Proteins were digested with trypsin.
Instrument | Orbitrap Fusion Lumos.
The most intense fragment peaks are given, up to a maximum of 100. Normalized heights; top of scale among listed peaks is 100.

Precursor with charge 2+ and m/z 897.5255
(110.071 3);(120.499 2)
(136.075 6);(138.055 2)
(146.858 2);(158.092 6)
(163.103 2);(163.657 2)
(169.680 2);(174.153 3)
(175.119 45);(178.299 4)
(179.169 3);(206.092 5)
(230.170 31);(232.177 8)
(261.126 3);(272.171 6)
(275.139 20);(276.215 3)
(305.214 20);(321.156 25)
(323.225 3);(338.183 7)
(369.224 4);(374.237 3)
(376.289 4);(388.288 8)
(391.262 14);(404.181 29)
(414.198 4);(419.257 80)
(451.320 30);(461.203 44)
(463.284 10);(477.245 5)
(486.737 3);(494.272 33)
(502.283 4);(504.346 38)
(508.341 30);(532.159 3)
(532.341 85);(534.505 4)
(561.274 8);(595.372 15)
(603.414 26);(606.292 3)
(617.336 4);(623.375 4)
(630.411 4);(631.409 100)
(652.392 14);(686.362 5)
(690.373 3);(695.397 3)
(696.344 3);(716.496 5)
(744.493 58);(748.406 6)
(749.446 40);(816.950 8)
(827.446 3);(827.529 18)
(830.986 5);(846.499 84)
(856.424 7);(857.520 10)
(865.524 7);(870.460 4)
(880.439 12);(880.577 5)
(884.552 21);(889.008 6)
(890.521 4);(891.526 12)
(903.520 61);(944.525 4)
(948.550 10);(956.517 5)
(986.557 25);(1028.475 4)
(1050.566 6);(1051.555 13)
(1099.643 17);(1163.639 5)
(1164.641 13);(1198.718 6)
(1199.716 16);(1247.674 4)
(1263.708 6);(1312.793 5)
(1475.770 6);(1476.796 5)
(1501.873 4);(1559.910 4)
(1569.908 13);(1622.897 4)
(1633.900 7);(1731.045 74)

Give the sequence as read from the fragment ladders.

The precursor appears at m/z 897.5255 with charge 2+; its neutral mass is 1793.036 Da.

From the C-terminus, the y series, with water plus one proton (19.018) as its origin:
y1 451.320: +432.302 = K(+304.21)
y2 508.341: +57.021 = G
y3 595.372: +87.031 = S
y4 652.392: +57.020 = G
y5 749.446: +97.054 = P
y6 846.499: +97.053 = P
y7 903.520: +57.021 = G
y8 1050.566: +147.046 = M(+15.99)
y9 1163.639: +113.073 = L/I
Final y -> MH+: 630.40 = an unassigned stretch

b series, read from the N-terminus, starting from a proton (1.007):
b1 419.257: +418.250 = N with the terminal +304.21
b2 532.341: +113.084 = L/I
b3 631.409: +99.068 = V
b4 744.493: +113.084 = L/I
b5 891.526: +147.033 = M(+15.99)
b6 948.550: +57.024 = G

The peptide in the match is [TMTpro]-NIVLM[Oxidation]GPPGSGK[TMTpro], at 1793.037 Da by calculation. The mass differences alone cannot distinguish L from I.

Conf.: 99%
Matched peaks: 631.409 [b3]; 532.341 [b2]; 846.499 [y6]; 419.257 [b1]; 903.520 [y7]; 744.493 [b4]; 749.446 [y5]; 504.346 [a2]; 508.341 [y2]; 451.320 [y1]; 603.414 [a3]; 986.557 [y8-CH4SO]; 884.552 [b6-CH4SO]; 305.214 [intact tag]; 827.529 [b5-CH4SO]; 1099.643 [y9-CH4SO]; 595.372 [y3]; 652.392 [y4]; 391.262 [a1]; 891.526 [b5]; 948.550 [b6]; 865.524 [precursor-CH4SO^2]; 1198.718 [y10-CH4SO]; 889.008 [precursor-NH3^2]; 1050.566 [y8]; 716.496 [a4]; 1163.639 [y9]; 261.126 [internal LM[Oxidation]]